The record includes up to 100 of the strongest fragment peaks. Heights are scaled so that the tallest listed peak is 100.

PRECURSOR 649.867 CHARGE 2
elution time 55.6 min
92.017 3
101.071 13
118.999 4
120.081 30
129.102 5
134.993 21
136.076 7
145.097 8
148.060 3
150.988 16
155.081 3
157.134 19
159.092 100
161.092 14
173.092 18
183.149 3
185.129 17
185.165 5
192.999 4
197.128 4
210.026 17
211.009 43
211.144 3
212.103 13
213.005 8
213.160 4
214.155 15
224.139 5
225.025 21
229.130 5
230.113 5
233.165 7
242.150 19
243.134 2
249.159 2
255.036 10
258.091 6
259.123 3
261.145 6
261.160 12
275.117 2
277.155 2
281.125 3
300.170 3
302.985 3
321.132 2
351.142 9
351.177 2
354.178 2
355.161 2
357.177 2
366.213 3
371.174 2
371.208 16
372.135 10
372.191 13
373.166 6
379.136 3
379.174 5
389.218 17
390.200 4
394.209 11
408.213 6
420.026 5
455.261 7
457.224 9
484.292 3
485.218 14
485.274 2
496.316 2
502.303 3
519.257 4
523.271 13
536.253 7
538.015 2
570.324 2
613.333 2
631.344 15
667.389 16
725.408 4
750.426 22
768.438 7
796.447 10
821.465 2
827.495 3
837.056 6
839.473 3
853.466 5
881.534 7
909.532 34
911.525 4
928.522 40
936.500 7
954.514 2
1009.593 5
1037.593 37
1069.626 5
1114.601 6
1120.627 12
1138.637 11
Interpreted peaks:
y2: 161.09
y4: 390.20
y9: 928.52
y10: 1114.60
b2: 185.13
b3: 371.21
b6: 725.41
b7: 796.45
b8: 909.53
b9: 1037.59
b10: 1138.64
y4-H2O: 372.19
y5-H2O: 485.27
b10-H2O: 1120.63
a2: 157.13
a8: 881.53
a9: 1009.59
int PRTAIQ: 667.39
Q immonium: 101.07
W immonium: 159.09
Best hit: ALWPRTAIQTAA - 0.99
Modified residues: none | Explained intensity: 39% | Bonds covered: 7 of 11 | From protein: GPI inositol-deacylase (GEV33_009789, A0A8J6HG45) | Residues: 458-469 | Neutral mass: 1297.719 Da

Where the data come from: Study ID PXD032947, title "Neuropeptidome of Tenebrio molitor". The biological source of the sample is Tenebrio molitor. CNS tissue extracts, partly reduced, carbamidomethylated and digested with Lys-C and trypsin; desalted on SDB-RPS StageTips; nanoLC on in-house 50 cm C18 column (formic acid/acetonitrile gradient) coupled to Q Exactive Plus. Note that the peptides were measured with no protease digestion.